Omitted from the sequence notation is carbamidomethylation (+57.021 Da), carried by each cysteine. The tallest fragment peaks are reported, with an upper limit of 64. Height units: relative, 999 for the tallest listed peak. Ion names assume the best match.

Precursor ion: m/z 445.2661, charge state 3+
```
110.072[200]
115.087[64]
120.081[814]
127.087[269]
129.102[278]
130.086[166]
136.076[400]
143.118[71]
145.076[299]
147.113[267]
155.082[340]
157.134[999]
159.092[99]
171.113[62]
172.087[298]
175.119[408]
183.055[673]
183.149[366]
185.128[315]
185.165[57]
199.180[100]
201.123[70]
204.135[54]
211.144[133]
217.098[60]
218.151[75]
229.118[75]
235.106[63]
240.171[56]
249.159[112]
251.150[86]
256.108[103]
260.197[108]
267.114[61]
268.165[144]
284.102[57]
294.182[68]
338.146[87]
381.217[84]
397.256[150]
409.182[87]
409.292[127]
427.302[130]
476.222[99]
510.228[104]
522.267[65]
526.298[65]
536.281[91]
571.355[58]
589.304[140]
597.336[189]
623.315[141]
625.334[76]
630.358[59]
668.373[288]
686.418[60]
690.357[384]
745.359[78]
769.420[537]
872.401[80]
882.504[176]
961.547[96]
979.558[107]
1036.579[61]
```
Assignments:
147.113: y1+ +K
260.197: y2+ +I
397.256: y3+ +H
526.298: y4+ +E
597.336: y5+ +A
668.373: y6+ +A
769.420: y7+ +T
882.504: y8+ +L
979.558: y9+ +P
1036.579: y10+ +G
185.128: b2+ +AL
129.102: y1-H2O+
130.086: y1-NH3+
961.547: y9-H2O+
157.134: a2+
268.165: int. IGP
338.146: int. AEH
409.182: int. AAEH
110.072: immonium H
Call: ALIGPLTAAEHIK
ID confidence: 99%
Chemical formula: C61H104N16O17
Precursor mass error: -0.0 ppm
Backbone bonds with an ion: 11 of 12
Neutral mass: 1332.776 Da

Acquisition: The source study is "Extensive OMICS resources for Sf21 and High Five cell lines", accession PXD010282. Species in the dataset: Spodoptera frugiperda and Trichoplusia ni. Sample conditions: strain: Sf21; material: cells; extract: tryptic peptides, high pH reversed-phase prefractionated; method: MaxQuant Andromeda peak list, HCD FTMS. The digesting enzyme was trypsin. The software merged each recognised isotope cluster into one peak at charge 1.